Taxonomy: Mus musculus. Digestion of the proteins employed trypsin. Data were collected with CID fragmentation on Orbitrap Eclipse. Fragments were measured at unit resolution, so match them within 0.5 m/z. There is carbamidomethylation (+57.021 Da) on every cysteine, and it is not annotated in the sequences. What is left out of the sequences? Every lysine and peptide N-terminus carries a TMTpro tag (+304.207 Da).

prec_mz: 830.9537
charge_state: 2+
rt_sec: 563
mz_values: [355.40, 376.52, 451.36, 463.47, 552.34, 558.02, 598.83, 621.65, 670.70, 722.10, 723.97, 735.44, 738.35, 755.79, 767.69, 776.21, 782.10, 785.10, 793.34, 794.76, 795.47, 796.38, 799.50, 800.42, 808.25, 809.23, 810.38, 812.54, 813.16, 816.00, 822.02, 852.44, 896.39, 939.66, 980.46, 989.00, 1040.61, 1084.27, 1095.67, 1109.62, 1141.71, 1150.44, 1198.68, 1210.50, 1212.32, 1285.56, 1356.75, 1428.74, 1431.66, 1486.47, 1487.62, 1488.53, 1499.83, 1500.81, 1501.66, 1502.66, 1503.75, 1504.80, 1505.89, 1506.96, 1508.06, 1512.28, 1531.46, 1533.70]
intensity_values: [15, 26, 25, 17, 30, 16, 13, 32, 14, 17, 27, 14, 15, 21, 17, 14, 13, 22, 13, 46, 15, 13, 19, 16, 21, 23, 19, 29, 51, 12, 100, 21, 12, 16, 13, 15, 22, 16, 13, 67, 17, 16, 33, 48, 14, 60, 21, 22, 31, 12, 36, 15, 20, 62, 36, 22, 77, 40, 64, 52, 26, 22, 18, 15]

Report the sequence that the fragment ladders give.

Precursor (2+) at m/z 830.9537: neutral mass 1659.893 Da.

In the y series, reading runs from the C-terminus and begins at water plus a proton (19.018):
y1 451.36: +432.34 = K(+304.21)
y2 552.34: +100.98 = T
y? 738.35: +186.01 = possibly W, or A + D, or E + G, or S + V (order not shown)
y? 852.44: +114.09 = N
y? 939.66: +87.22 = S
y? 1040.61: +100.95 = T
y? 1141.71: +101.10 = T
y? 1198.68: +56.97 = G
y? 1285.56: +86.88 = S
MH+ - last y ion: 375.34 = A with the terminal +304.21

b series (read from the N-terminus; start 1.007, a proton):
b1 376.52: +375.51 = A with the terminal +304.21
b2 463.47: +86.95 = S
b4 621.65: +158.18 = possibly A + S, or G + T (order not shown)
b? 980.46: +358.81 = unidentified residues
b? 1109.62: +129.16 = E
b? 1210.50: +100.88 = T
(MH+ - H2O) less the final b ion: 432.39 = K(+304.21)

Between the cleavages of b 980.46 and y 738.35, by the precursor mass: 56.90 = G

The sequence assigned to this spectrum is ASGTTSNGETK, and its computed mass is 1659.892 Da.

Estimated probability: 0.99
Ions assigned:
- 376.52: b1
- 451.36: y1
- 463.47: b2
- 552.34: y2
- 621.65: b4
- 738.35: y4
- 822.02: parent-H2O^2+
- 852.44: y5
- 939.66: y6
- 980.46: b8
- 1040.61: y7
- 1109.62: b9
- 1141.71: y8
- 1198.68: y9
- 1210.50: b10
- 1285.56: y10